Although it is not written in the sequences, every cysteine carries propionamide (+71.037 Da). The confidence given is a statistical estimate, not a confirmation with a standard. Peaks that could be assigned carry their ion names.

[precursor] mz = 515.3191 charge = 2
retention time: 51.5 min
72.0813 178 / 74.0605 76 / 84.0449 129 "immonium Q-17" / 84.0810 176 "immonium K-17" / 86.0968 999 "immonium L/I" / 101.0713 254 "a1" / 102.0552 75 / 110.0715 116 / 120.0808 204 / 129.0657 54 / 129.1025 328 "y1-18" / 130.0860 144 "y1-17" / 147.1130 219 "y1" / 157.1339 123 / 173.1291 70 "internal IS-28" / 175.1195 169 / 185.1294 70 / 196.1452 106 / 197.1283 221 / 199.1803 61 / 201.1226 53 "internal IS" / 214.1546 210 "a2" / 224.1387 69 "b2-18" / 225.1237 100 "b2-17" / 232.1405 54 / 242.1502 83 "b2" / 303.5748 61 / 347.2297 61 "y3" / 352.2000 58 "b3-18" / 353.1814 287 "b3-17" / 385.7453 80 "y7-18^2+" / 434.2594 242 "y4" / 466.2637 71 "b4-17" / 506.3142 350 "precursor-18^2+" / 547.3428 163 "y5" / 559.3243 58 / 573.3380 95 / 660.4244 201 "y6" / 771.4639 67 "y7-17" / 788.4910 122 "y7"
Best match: QLQLISSLK
Reliability: very high, 99%
Mods: none | Calculated monoisotopic mass: 1028.6230 Da | Error: +0.6 ppm | Matched intensity: 73% | Backbone bonds with an ion: 6 of 8 | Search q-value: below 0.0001 | Protein's organism: Bos taurus

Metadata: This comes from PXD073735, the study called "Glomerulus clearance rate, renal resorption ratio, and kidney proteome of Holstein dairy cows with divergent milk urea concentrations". The sample analysed here came from Bos taurus. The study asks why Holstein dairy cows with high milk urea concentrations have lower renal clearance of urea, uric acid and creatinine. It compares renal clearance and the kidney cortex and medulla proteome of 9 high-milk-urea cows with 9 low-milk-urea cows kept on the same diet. Experimental condition: strain: German Holstein; material: kidney cortex and medulla; medium: total mixed ration, 15% crude protein. The digesting enzyme was trypsin. Acquisition instrument: Q Exactive HF.